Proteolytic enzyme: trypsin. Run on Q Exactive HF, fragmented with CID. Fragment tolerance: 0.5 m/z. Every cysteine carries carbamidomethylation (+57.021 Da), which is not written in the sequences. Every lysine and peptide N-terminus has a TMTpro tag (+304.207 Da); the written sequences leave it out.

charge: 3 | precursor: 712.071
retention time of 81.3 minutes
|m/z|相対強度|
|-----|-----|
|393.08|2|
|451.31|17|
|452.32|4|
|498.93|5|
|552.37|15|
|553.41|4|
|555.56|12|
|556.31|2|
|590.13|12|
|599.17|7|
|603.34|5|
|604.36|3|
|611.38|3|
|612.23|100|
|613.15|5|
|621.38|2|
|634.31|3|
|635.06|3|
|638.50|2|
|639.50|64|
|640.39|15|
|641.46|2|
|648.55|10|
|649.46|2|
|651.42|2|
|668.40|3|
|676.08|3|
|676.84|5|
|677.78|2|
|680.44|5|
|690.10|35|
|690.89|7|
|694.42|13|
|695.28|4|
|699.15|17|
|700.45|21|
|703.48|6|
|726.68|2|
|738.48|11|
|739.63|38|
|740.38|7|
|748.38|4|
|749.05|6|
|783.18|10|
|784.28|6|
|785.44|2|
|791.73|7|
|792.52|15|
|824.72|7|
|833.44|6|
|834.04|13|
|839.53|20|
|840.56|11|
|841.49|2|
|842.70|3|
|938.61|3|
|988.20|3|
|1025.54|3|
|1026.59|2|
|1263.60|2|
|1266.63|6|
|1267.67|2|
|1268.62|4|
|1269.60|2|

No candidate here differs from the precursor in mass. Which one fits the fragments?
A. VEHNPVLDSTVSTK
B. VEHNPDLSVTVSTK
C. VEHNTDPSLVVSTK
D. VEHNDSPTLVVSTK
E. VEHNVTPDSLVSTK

Answer: B

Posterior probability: 99%
Assignments: 451.31 (y1+), 452.32 (y1+ M+1), 552.37 (y2+), 553.41 (y2+ M+1), 555.56 (b7++), 590.13 (b8-H2O++ or b8-NH3++), 621.38 (y3-H2O+), 639.50 (y3+), 640.39 (y3+ M+1), 648.55 (b9++), 676.08 (y10++), 690.10 (b10-H2O++), 699.15 (b10++), 738.48 (y4+), 739.63 (b11-H2O++), 748.38 (b11++), 783.18 (b12-H2O++), 839.53 (y5+), 840.56 (y5+ M+1), 842.70 (b13++), 938.61 (y6+), 1025.54 (y7+), 1026.59 (y7+ M+1)